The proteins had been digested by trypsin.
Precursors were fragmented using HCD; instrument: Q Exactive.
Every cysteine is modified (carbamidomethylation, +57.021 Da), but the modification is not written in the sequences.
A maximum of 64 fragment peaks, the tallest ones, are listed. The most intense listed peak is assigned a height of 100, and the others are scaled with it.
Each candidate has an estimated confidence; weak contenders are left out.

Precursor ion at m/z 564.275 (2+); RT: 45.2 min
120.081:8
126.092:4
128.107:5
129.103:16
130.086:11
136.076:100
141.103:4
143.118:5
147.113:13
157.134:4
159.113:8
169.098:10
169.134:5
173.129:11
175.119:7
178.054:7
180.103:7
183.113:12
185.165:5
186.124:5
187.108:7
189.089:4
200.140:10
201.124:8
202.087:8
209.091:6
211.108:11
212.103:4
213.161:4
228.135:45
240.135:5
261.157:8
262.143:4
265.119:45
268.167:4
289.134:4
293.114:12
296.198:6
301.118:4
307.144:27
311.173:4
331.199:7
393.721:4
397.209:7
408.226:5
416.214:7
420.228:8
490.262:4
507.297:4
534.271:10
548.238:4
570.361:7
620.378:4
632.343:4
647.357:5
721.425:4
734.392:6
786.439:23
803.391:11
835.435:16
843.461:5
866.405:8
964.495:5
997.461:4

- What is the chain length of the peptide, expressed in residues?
  Its length is 9 residues.

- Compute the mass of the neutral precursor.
  1126.535 Da. Working: subtract the proton mass 1.00728 from the m/z, then multiply by 2.

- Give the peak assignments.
  147.113 (y1 +K); 307.144 (y2 +C); 420.228 (y3 +I); 534.271 (y4 +N); 647.357 (y5 +L); 734.392 (y6 +S); 835.435 (y7 +T); 293.114 (b2 +YE); 129.103 (y1-H2O); 130.086 (y1-NH3); 289.134 (y2-H2O); 803.391 (b7-H2O); 265.119 (a2); 173.129 (internal-SL-CO); 183.113 (internal-SL-H2O); 189.089 (internal-TS); 200.140 (internal-LN-CO); 201.124 (internal-SL); 228.135 (internal-LN); 416.214 (internal-TSLN); 136.076 (immonium Y)

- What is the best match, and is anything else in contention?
  YETSLNICK
P(correct): 0.99

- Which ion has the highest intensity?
  The peak at m/z 136.076 belongs to immonium Y, i.e. the immonium ion of tyrosine.

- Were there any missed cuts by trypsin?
  None were missed.

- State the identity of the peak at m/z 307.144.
  At m/z 307.144: y2, corresponding to the last 2 residues (CK), charge 1+.